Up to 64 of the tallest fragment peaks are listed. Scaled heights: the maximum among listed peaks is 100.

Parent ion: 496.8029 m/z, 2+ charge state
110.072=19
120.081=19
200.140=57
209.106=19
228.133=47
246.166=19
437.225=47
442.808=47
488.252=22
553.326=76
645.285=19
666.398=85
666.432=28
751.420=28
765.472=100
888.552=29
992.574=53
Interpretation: NLVLVHAAR, probability 90%
Modifications: none | Matched intensity: 60% | Bonds covered: 3 of 8 | Organism: Escherichia coli | Precursor neutral mass: 991.591 Da
Explained peaks:
- 110.072: imm H
- 200.140: a2
- 228.133: b2
- 437.225: y4-NH3
- 553.326: y5
- 666.398: y6
- 765.472: y7

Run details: Digest: trypsin. Spectrometer: TripleTOF 5600.